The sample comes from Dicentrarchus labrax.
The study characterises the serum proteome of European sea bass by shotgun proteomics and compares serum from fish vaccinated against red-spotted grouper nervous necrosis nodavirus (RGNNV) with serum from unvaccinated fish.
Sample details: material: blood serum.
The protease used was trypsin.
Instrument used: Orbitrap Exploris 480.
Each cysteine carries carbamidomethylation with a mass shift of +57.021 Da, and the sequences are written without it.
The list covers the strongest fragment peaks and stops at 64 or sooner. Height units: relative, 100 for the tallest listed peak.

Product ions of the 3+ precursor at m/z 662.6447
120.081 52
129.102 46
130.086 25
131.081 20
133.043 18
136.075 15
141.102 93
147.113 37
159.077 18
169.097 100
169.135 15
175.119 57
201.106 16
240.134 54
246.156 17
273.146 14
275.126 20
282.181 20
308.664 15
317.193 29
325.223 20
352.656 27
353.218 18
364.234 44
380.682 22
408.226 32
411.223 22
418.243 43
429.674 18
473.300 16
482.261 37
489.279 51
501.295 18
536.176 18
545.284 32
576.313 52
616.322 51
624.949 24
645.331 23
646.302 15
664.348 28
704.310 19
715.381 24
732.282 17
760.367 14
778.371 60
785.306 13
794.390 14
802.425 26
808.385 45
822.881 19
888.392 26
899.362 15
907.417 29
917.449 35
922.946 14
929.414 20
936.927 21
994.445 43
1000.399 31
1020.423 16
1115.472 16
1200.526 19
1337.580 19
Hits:
1. IPMGHIHSITNDCDFTK | 99%
Modifications: only the fixed ones; Molecular formula: C85H132N24O27S2; Monoisotopic mass: 1984.9135 Da; Intensity explained: 20%; Precursor neutral mass: 1984.912 Da; Residues the ladder does not order: G4-I6, S8-I9, D12-T16
Fragment matches:
120.081 52 Imm-F
129.102 46 y1-H2O
130.086 25 y1-NH3
131.081 20 ?
133.043 18 Imm-C(cam)
136.075 15 ?
141.102 93 ?
147.113 37 y1
159.077 18 ?
169.097 100 ?
169.135 15 ?
175.119 57 ?
201.106 16 ?
240.134 54 ?
246.156 17 ?
273.146 14 ?
275.126 20 ?
282.181 20 ?
308.664 15 ?
317.193 29 ?
325.223 20 ?
352.656 27 ?
353.218 18 ?
364.234 44 ?
380.682 22 ?
408.226 32 ?
411.223 22 ?
418.243 43 ?
429.674 18 ?
473.300 16 ?
482.261 37 ?
489.279 51 ?
501.295 18 ?
536.176 18 ?
545.284 32 ?
576.313 52 ?
616.322 51 ?
624.949 24 y16³⁺
645.331 23 ?
646.302 15 ?
664.348 28 ?
704.310 19 ?
715.381 24 ?
732.282 17 ?
760.367 14 ?
778.371 60 ?
785.306 13 y6
794.390 14 ?
802.425 26 ?
808.385 45 ?
822.881 19 y14²⁺
888.392 26 y15²⁺
899.362 15 y7
907.417 29 ?
917.449 35 ?
922.946 14 ?
929.414 20 ?
936.927 21 y16²⁺
994.445 43 ?
1000.399 31 y8
1020.423 16 ?
1115.472 16 ?
1200.526 19 y10
1337.580 19 y11